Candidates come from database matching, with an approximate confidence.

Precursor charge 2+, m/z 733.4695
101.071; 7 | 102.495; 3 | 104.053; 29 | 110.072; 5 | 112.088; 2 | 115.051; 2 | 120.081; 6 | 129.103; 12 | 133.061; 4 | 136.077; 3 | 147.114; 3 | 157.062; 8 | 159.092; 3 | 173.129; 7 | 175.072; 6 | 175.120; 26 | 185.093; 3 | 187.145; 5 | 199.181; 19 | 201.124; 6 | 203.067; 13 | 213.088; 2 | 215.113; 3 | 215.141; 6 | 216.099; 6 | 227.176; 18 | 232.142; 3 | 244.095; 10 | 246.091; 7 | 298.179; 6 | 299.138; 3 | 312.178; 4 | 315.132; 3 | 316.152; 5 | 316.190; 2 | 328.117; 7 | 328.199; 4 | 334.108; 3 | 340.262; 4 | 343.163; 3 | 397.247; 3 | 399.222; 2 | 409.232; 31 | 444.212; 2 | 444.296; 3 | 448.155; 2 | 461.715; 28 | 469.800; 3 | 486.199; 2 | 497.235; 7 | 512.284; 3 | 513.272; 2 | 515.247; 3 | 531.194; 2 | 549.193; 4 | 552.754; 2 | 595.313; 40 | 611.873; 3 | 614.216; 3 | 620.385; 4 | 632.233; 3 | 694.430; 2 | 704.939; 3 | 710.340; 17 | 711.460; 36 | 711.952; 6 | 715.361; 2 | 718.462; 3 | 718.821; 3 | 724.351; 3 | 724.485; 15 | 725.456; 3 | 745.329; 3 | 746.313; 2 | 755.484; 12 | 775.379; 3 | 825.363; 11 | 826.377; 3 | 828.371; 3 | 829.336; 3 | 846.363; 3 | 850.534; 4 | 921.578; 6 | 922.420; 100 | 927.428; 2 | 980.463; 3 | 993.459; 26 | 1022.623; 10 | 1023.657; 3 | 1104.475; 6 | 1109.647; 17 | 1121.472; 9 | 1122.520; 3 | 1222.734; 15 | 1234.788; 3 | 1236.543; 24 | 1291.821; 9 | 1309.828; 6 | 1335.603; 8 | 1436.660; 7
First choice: LILSTARPGIVIGR
Chance of being right: 0.99
Modified residues: none | Calculated monoisotopic mass: 1464.9140 Da | Precursor mass error: +7.1 ppm | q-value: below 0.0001 | From protein: Small ribosomal subunit protein uS3 (rpsC, Q72CH4) | Position in protein: 65-78 | Protein's organism: Nitratidesulfovibrio vulgaris | Order taken from the database: S4-T5, A6-R7, P8-I10, V11-I12
Matched peaks: 112.088 immonium R-NH3, 175.120 y1+, 199.181 a2+, 215.113 y2-NH3+, 227.176 b2+, 232.142 y2+, 328.199 y3-NH3+, 340.262 b3+, 444.296 y4+, 469.800 y9++, 611.873 y12-NH3++, 620.385 y12++, 694.430 y7-NH3+, 711.460 y7+, 755.484 b7+, 850.534 y8-NH3+, 921.578 y9-NH3+, 1109.647 y11-NH3+, 1222.734 y12-NH3+, 1234.788 b12+, 1291.821 b13+
Likely also present: SDMNTTLTVDQAPDDWPHR, charge 3, m/z 733.67; its peaks: 203.067 b2+, 312.178 y2+, 334.108 b3+, 409.232 y3+, 448.155 b4+, 595.313 y4+, 710.340 y5+, 922.420 y7+, 993.459 y8+, 1236.543 y10+, 1436.660 y12+

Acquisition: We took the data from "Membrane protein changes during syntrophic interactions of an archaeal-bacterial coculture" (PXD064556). The study's record names Nitratidesulfovibrio vulgaris str. Hildenborough and Methanococcus maripaludis S2. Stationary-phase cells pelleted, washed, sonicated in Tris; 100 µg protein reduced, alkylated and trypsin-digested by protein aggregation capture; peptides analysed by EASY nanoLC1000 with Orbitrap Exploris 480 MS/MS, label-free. Protein cleavage by trypsin. Which instrument and fragmentation? Orbitrap Exploris 480 and HCD.